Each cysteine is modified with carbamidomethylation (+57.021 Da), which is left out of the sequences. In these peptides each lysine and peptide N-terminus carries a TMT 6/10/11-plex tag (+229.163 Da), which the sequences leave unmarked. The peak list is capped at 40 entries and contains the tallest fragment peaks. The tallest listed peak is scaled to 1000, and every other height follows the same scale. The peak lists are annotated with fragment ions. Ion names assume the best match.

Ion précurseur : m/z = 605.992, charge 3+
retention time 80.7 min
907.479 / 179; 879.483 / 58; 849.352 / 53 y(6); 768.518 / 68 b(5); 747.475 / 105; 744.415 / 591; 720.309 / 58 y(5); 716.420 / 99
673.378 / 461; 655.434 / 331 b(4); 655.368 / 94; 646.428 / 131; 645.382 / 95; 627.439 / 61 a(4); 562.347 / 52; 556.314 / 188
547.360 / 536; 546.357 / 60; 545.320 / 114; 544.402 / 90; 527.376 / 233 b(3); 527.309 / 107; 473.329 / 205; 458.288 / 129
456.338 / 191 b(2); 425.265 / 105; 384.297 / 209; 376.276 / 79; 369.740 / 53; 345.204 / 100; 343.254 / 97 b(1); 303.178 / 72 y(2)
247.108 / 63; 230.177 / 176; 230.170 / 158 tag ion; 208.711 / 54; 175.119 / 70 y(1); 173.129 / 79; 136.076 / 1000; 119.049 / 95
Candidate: LLAQLAQECQEQR
Probability correct: 99%
Mods: only the fixed ones
Calculated monoisotopic mass: 1814.9512 Da
Taxon: Homo sapiens
Neutral mass: 1814.954 Da

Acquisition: The sample was sourced from Homo sapiens. Recorded for this sample: run type: fraction series; material: cells; fraction: 5. The digestion used trypsin. Setup: Q Exactive HF, HCD.